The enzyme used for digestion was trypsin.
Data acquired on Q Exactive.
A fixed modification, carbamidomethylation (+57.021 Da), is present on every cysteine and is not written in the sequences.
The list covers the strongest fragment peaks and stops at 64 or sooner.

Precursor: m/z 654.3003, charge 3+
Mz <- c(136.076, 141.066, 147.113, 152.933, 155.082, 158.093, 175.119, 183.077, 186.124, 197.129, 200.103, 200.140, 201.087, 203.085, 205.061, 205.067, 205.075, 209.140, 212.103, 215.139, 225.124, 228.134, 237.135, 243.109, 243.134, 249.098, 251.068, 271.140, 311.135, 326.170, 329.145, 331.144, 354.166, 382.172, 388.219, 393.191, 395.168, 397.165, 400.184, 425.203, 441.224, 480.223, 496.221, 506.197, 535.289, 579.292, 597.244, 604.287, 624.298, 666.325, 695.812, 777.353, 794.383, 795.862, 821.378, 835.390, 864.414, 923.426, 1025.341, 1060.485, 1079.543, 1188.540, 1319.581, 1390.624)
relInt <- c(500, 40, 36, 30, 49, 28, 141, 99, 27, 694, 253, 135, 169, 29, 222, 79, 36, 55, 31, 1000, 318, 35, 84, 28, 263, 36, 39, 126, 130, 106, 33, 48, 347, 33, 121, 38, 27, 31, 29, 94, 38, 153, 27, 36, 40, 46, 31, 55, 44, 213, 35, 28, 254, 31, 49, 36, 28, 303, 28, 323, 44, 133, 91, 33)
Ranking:
1. ELEAQAMQHEQSVSSMR - 99%
PTMs: none
Monoisotopic mass: 1959.8779 Da
Mass error: +0.6 ppm
Backbone bonds with an ion: 12 of 16
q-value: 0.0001
Observed mass: 1959.879 Da
Stretches of unproven order: E1-L2, E3-Q5, S15-M16
What each peak is: y1-NH3 at 158.093; y1 at 175.119; int EA-H2O at 183.077; int AQ at 200.103; int EA at 201.087; int AM at 203.085; a2 at 215.139; b2-H2O at 225.124; b2 at 243.134; int AQA at 271.140; int EAQ-H2O at 311.135; int EAQ at 329.145; int QAM at 331.144; b3-H2O at 354.166; y3 at 393.191; int QHE at 395.168; int MQH at 397.165; int EAQA at 400.184; b4-H2O at 425.203; y4 at 480.223; y5 at 579.292; b6-H2O at 624.298; y6 at 666.325; y12++ at 695.812; y7-NH3 at 777.353; y7 at 794.383; y8 at 923.426; y9 at 1060.485; y10 at 1188.540; y11 at 1319.581; y12 at 1390.624